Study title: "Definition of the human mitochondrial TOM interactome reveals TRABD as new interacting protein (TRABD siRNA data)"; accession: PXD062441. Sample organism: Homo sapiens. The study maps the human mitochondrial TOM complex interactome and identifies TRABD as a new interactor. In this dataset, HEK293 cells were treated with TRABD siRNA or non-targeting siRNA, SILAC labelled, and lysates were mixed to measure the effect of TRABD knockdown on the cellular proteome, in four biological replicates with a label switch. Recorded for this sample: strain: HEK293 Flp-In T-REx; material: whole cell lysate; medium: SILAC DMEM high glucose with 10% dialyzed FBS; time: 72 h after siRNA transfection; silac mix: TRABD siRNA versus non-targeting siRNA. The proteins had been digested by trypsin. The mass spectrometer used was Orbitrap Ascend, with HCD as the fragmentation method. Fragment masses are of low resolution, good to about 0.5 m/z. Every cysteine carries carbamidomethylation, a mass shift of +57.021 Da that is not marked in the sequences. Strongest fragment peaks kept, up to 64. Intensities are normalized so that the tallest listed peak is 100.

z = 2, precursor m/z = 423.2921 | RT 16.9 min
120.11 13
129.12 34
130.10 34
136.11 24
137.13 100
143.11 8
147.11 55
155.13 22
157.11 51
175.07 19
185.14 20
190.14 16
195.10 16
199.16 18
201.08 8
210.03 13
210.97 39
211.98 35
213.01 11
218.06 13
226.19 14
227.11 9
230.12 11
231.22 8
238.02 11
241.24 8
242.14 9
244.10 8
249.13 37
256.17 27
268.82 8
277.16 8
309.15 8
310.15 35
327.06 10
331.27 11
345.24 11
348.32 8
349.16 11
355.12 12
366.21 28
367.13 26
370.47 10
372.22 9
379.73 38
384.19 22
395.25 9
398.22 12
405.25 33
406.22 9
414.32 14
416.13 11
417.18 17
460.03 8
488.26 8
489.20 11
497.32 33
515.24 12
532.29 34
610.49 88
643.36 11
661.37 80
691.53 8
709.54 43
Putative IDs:
1) K(+8.01)VLIQTK(+8.01) | 99%
Theoretical neutral mass: 844.5717 Da
Precursor error: -2.4 ppm
Cleavages seen: 6 of 6
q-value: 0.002
Source protein: Heat shock protein 75 kDa, mitochondrial (TRAP1, Q12931)
Protein positions: 369-375
Taxon: Homo sapiens
Fragment assignments: y1-H2O at 137.13, y1 at 155.13, y4++ at 249.13, y2 at 256.17, b3-H2O at 331.27, b3 at 349.16, y3-H2O at 366.21, y3 at 384.19, precursor-H2O++ at 414.32, y4 at 497.32, y5 at 610.49, b6 at 691.53, y6 at 709.54